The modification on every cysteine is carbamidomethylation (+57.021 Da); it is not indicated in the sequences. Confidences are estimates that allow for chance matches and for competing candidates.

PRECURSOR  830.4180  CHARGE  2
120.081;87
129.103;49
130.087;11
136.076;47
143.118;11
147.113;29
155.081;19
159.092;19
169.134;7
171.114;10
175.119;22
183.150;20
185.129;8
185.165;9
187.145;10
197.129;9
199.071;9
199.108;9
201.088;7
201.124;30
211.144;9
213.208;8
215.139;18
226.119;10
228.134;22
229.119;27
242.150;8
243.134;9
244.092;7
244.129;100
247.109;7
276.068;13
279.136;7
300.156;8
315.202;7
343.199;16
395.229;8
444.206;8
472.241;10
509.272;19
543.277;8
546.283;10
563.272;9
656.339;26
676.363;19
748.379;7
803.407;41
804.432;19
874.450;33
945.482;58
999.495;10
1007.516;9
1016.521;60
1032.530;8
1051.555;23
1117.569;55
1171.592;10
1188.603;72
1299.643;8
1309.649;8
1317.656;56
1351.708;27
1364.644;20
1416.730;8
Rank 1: SGVVEATAAAFFNTFK
Probability correct: 0.90
Alternative assignments: none found
Modified residues: none; Precursor error: -5.4 ppm; Measured neutral mass: 1658.821 Da; Order not shown by the fragments: S1-V3, T14-F15
Identified fragments: 244.13 = b3; 120.08 = immonium F; 1188.60 = y11; 1016.52 = y9; 945.48 = y8; 1317.66 = y12; 1117.57 = y10; 129.10 = y1-H2O; 803.41 = y6; 874.45 = y7; 201.12 = internal-VE-CO; 147.11 = y1; 229.12 = internal-VE; 656.34 = y5; 509.27 = y4; 343.20 = b4; 130.09 = y1-NH3; 226.12 = b3-H2O; 999.50 = y9-NH3; 472.24 = b5; 1416.73 = y13; 1299.64 = y12-H2O; 543.28 = b6; 300.16 = internal-VEA; 395.23 = y3; 201.09 = internal-EA; 315.20 = a4

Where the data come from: The specimen is from Homo sapiens. Recorded for this sample: material: lung tissue; clinical group: lung adenocarcinoma tumor; method: nanoLC-MS/MS, Q Exactive Plus, data-dependent, label-free. Precursors were fragmented using HCD.